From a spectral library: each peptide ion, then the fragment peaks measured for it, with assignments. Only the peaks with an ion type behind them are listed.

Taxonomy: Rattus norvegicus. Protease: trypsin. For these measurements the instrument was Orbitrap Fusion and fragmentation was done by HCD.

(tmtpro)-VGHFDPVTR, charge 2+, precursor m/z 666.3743
[158.092, 23] [y1-17]
[169.134, 45] [PV-28 internal]
[175.119, 142] [y1]
[195.088, 22] [GH internal]
[197.128, 31] [PV internal]
[259.140, 59] [y2-17]
[276.167, 25] [y2]
[298.176, 20] [PVT internal]
[305.214, 83] [whole tag]
[376.288, 57] [a1]
[404.283, 93] [b1]
[430.733, 100] [b5^2]
[454.277, 26] [y4-18]
[455.261, 72] [y4-17]
[457.183, 37] [GHFD internal]
[461.304, 46] [b2]
[472.287, 999] [y4]
[570.368, 18] [a3]
[598.363, 41] [b3]
[745.431, 17] [b4]
[860.458, 141] [b5]
[928.463, 29] [y8]
Confidence: 99%